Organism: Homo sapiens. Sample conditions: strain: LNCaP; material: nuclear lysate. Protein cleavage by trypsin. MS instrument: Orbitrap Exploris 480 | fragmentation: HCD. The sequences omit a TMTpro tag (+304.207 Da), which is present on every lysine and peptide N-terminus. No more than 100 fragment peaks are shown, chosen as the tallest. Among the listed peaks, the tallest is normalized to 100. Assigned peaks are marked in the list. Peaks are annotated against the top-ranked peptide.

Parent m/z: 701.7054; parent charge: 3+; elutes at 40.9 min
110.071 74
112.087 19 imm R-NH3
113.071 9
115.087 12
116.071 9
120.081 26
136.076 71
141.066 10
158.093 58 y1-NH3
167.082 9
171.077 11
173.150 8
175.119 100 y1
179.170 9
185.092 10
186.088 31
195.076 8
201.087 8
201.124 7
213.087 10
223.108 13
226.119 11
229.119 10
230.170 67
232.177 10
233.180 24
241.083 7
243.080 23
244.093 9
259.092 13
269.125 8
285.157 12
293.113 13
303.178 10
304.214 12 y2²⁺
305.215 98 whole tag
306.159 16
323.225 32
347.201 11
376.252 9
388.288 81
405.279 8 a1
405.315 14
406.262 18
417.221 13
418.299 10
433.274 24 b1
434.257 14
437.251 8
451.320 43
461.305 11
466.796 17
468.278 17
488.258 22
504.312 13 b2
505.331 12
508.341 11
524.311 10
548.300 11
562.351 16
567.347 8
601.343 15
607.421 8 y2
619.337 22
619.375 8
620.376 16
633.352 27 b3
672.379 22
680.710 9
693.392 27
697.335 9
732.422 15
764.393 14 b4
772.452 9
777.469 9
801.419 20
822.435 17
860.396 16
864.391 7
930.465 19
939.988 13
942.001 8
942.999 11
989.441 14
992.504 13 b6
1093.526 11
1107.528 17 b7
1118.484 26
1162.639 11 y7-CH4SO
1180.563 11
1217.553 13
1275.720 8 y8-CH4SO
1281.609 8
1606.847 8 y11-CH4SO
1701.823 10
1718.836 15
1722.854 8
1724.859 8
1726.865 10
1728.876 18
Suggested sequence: QAEMLDDLM(ox)EKR
How sure: 99%
Lower-ranked matches: -
Precursor error: -2.5 ppm
Matched intensity: 24%
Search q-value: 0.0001
Protein: Adenylate kinase 2, mitochondrial (AK2, P54819)
Observed mass: 2102.094 Da